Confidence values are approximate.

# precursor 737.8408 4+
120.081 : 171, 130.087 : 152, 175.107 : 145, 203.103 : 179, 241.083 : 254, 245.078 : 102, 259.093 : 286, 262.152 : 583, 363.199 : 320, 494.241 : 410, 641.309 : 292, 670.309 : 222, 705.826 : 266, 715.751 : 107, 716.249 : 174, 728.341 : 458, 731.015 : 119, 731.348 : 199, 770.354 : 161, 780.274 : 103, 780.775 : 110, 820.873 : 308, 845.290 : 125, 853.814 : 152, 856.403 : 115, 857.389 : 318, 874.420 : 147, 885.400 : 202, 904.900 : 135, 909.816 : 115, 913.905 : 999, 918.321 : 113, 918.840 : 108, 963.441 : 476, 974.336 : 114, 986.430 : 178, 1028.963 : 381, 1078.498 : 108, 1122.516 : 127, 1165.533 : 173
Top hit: TTSSEISSVMVGETEASSSSQDKDKDSR
Posterior probability: 90%
Chemical formula: C115H194N34O54S | Precursor mass error: +4.8 ppm | Share of listed intensity explained: 48% | Precursor neutral mass: 2947.334 Da
Peak identities:
ion	m/z
y(2)	262.15
y(10)	1165.53
y(12)^2+	670.31
y(13)^2+	705.83
y(14)^2+	770.35
y(15)^2+	820.87
y(16)^2+	885.40
y(17)^2+	913.91
y(18)^2+	963.44
y(19)^2+	1028.96
b(2)	203.10
y(17)-18^2+	904.90
b(9)-18	874.42
a(2)	175.11

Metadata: The sample material stems from Homo sapiens. Note that fragmentation was by HCD.